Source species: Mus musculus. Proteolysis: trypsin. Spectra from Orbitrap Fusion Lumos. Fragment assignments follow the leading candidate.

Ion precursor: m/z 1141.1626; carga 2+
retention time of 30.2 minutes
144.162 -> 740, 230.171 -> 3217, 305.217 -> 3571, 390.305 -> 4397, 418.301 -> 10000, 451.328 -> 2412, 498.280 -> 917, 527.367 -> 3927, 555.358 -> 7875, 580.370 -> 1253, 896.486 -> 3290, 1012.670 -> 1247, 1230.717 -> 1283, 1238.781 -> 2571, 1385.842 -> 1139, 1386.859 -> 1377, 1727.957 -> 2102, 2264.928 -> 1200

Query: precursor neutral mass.
2280.311 Da, obtained as 2 × (m/z − 1.00728).

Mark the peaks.
* 451.33 = y1 +K[+304.2071]
* 580.37 = y2 +E
* 1012.67 = y3 +K[+304.2071]
* 1238.78 = y5 +PE
* 1385.84 = y6 +F
* 418.30 = b1 +[+304.2071]-L
* 555.36 = b2 +H
* 896.49 = b5 +PED
* 390.31 = a1
* 527.37 = a2
* 305.22 = intact tag

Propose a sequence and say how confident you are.
[+304.2071]-LHPEDFPEK[+304.2071]EK[+304.2071]
Conf.: confident, 99%

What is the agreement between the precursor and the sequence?
Calculated m/z 1141.1541 implies an error of +7.5 ppm.

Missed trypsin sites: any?
The number of missed sites is 1: after K9.

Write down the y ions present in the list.
y1, y2, y3, y5 and y6.